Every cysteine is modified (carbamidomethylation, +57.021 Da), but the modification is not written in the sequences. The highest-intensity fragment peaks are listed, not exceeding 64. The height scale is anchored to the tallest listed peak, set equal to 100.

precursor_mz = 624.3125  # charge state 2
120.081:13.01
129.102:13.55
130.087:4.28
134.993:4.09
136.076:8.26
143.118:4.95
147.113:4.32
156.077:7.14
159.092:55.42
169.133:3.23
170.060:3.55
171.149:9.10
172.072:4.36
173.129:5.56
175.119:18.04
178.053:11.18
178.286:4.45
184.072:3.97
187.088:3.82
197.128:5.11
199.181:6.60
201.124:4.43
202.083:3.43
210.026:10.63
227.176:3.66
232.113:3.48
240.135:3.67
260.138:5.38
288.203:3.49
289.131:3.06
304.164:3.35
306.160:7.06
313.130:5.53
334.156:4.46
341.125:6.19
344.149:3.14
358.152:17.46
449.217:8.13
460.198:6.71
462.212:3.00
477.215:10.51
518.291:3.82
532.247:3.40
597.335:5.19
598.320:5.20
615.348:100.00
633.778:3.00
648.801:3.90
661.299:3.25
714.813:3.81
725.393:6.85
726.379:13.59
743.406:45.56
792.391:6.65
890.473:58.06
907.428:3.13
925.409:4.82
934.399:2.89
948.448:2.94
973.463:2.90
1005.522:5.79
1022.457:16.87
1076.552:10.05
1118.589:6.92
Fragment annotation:
- y1, 175.119
- y2, 304.164
- y4, 518.291
- y5, 615.348
- y6, 743.406
- y7, 890.473
- y8, 1076.552
- b2, 172.072
- b3, 358.152
- y5-H2O, 597.335
- y5-NH3, 598.320
- y6-H2O, 725.393
- y6-NH3, 726.379
- b3-NH3, 341.125
- int WF-CO, 306.160
- int WF, 334.156
- int WFQ, 462.212
- immonium F, 120.081
- immonium W, 159.092
First choice: GNWFQPTIER [confident]
Mods: none
Elemental formula: C57H82N16O16
Calculated mass: 1246.6095 Da
Intensity explained: 60%
Termini: one end was not made by the enzyme
Stretches of unproven order: G1-N2, T7-I8

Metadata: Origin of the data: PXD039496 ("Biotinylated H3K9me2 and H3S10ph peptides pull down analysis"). In terms of species, the sample is from Mus musculus. Mouse spermatogonial stem cells were differentiated in vitro for 48 h by co-culture with testicular somatic cells, and lysates were used for pull-down with biotinylated histone H3 peptides. Unmodified H3, H3K9me2 and H3S10ph peptide baits (three replicates each) were compared to identify modification-specific binding proteins. Conditions of this sample: strain: EGFP-SSC cell line; material: spermatogonial stem cell lysate; treatment: H3S10ph peptide bait; time: 48 h differentiation co-culture; extract: biotin-streptavidin peptide pull-down, on-bead digest. Protein cleavage by trypsin. The mass spectrometer used for acquisition was Orbitrap Fusion Lumos. Fragment m/z values are singly charged equivalents where a charge could be assigned, and as recorded otherwise.